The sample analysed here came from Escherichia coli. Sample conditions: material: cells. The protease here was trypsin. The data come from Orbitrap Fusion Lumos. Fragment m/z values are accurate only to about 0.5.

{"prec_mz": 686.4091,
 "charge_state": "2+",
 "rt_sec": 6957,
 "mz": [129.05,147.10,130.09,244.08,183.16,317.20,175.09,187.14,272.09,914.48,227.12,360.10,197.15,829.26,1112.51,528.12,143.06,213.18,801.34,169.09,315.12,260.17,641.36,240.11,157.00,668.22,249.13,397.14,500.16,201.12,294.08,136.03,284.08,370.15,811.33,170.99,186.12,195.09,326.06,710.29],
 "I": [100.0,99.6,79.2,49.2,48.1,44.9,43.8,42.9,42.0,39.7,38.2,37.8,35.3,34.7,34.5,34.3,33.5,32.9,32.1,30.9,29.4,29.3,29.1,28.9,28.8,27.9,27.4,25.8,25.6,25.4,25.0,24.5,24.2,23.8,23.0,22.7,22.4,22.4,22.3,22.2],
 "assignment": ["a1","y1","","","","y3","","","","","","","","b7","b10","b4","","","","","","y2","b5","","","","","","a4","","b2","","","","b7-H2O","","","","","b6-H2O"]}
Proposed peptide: RHSFISTLLGIK (prob. 99%)
Monoisotopic mass: 1370.8034 Da; Precursor mass error: +0.2 ppm; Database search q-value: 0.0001; Protein: Sulfate adenylyltransferase subunit 1 (cysN, Q8X7X7); Protein positions: 150-161; Species: Escherichia coli